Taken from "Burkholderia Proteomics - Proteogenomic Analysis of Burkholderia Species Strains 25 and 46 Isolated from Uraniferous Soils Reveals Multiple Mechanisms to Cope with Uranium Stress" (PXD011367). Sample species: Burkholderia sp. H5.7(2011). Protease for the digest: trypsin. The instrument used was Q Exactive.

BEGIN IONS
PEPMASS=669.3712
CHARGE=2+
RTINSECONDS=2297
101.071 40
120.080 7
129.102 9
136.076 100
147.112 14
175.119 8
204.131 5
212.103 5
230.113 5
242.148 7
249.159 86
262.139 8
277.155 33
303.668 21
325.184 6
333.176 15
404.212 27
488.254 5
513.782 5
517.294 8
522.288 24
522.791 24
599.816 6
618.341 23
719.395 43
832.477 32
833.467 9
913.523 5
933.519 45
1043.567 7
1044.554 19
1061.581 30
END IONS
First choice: YLQTLTTIAADK
Reliability: 0.99
Calculated monoisotopic mass: 1336.7238 Da | Precursor mass error: +3.0 ppm | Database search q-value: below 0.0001 | Measured neutral mass: 1336.728 Da | Stretches of unproven order: Y1-L2
Fragment ions: imm Q at 101.071; y1-H2O at 129.102; imm Y at 136.076; y1 at 147.112; int. QT-H2O at 212.103; int. QT at 230.113; int. LQ at 242.148; a2 at 249.159; y2 at 262.139; b2 at 277.155; y3 at 333.176; y4 at 404.212; b4-H2O at 488.254; y5 at 517.294; y10-H2O^2 at 522.288; y10-H2O^2 13C at 522.791; y6 at 618.341; y7 at 719.395; y8 at 832.477; y9 at 933.519; y10-H2O at 1043.567; y10-NH3 at 1044.554; y10 at 1061.581